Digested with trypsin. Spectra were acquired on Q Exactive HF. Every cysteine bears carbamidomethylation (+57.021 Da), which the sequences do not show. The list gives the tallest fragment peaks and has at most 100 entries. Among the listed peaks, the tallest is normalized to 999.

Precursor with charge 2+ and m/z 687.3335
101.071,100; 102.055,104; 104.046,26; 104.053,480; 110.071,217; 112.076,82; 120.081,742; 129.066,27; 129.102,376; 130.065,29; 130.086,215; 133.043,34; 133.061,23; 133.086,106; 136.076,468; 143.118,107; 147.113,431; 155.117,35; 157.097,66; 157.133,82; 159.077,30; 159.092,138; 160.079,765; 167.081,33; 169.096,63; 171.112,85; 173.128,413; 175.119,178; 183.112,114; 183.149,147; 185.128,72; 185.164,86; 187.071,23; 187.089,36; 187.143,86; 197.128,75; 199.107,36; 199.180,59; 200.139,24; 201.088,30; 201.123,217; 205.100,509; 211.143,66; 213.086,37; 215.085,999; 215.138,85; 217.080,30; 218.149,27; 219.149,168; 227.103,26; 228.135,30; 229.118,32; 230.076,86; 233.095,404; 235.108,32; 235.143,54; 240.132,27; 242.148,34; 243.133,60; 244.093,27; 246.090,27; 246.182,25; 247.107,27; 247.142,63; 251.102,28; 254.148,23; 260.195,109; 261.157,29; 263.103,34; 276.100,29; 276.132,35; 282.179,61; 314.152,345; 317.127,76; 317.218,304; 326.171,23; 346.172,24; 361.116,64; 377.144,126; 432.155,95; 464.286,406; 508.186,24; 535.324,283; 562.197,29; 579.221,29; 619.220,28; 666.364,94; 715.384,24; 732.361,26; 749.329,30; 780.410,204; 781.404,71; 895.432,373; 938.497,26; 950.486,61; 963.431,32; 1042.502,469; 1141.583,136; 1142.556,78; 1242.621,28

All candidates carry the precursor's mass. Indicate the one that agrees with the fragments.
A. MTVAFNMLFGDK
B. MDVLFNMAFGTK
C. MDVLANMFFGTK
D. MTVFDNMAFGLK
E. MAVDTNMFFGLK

D = MTVFDNMAFGLK. In terms of matched b and y ions, the counts are 5 for A, 2 for B, 2 for C, 11 for D and 5 for E.

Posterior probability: 99%
Peak assignments:
  215.085 b2-H2O
  120.081 imm(F)
  205.100 a2
  104.053 imm(M)
  1042.502 y9
  147.113 y1
  173.128 internal TV-CO
  464.286 y4
  233.095 b2
  129.102 y1-H2O
  895.432 y8
  314.152 b3-H2O
  317.218 y3
  535.324 y5
  201.123 internal TV
  130.086 y1-NH3
  780.410 y7
  219.149 internal VF-CO
  377.144 internal FDN
  183.112 internal TV-H2O
  260.195 y2
  143.118 internal GL-CO
  432.155 internal DNMA
  666.364 y6
  230.076 internal DN
  171.112 internal GL
  317.127 internal NMA
  361.116 internal DNM
  247.142 internal VF
  276.132 internal AFG
  263.103 internal FD
  235.108 internal FD-CO
  1242.621 y11
  246.090 internal NM
  508.186 internal FDNM